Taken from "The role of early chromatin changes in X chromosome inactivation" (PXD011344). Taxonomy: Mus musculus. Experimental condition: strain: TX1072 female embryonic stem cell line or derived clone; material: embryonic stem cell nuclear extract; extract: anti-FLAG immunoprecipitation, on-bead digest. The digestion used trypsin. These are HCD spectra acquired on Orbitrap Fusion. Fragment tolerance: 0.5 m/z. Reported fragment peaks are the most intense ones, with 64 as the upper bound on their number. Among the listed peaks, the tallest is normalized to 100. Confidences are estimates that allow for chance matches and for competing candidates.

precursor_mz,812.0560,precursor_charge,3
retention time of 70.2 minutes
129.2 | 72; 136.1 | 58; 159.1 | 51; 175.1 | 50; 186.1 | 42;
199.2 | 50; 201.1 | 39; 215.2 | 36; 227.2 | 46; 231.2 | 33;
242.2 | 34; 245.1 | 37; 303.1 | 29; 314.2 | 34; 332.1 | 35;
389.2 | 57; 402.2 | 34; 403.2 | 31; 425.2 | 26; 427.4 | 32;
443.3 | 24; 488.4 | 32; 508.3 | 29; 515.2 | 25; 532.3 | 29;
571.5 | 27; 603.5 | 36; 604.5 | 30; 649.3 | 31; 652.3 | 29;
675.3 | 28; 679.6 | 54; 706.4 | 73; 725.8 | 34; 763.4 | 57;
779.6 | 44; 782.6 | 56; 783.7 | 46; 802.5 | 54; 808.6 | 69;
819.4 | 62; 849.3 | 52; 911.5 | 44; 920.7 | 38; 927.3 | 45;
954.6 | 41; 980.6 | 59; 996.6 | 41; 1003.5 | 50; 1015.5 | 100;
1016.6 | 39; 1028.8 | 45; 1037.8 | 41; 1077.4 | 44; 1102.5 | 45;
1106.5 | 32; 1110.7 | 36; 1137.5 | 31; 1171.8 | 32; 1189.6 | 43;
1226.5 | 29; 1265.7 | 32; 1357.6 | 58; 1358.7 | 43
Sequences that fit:
1) VMTIPYQPM[Oxidation]PASSPVICAGGQDR (95%)
Elemental formula: C104H168N28O33S3
Monoisotopic mass: 2433.1491 Da
Precursor error: -1.2 ppm
Cleavages seen: 10 of 22
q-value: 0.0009
Source protein: Poly(rC)-binding protein 1 (Pcbp1, P60335)
Neutral mass: 2433.146 Da
Order not shown by the fragments: V1-M2, I4-M9, P10-A11, P14-V15, C17-A18, G20-D22
Peak labels:
129.2 | 72 (?); 136.1 | 58 (Y immonium); 159.1 | 51 (?); 175.1 | 50 (y1); 186.1 | 42 (?);
199.2 | 50 (?); 201.1 | 39 (?); 215.2 | 36 (?); 227.2 | 46 (?); 231.2 | 33 (b2);
242.2 | 34 (?); 245.1 | 37 (?); 303.1 | 29 (?); 314.2 | 34 (?); 332.1 | 35 (b3);
389.2 | 57 (?); 402.2 | 34 (?); 403.2 | 31 (?); 425.2 | 26 (?); 427.4 | 32 (?);
443.3 | 24 (?); 488.4 | 32 (?); 508.3 | 29 (y10++); 515.2 | 25 (y5-NH3); 532.3 | 29 (y5);
571.5 | 27 (?); 603.5 | 36 (?); 604.5 | 30 (?); 649.3 | 31 (?); 652.3 | 29 (?);
675.3 | 28 (?); 679.6 | 54 (y14++); 706.4 | 73 (y7); 725.8 | 34 (?); 763.4 | 57 (?);
779.6 | 44 (?); 782.6 | 56 (?); 783.7 | 46 (?); 802.5 | 54 (?); 808.6 | 69 (b15++);
819.4 | 62 (y8); 849.3 | 52 (?); 911.5 | 44 (?); 920.7 | 38 (?); 927.3 | 45 (?);
954.6 | 41 (?); 980.6 | 59 (b19++); 996.6 | 41 (?); 1003.5 | 50 (?); 1015.5 | 100 (y10);
1016.6 | 39 (y10 isotope); 1028.8 | 45 (?); 1037.8 | 41 (?); 1077.4 | 44 (?); 1102.5 | 45 (y11 or y21++);
1106.5 | 32 (?); 1110.7 | 36 (?); 1137.5 | 31 (?); 1171.8 | 32 (?); 1189.6 | 43 (y12);
1226.5 | 29 (?); 1265.7 | 32 (?); 1357.6 | 58 (y14); 1358.7 | 43 (y14 isotope)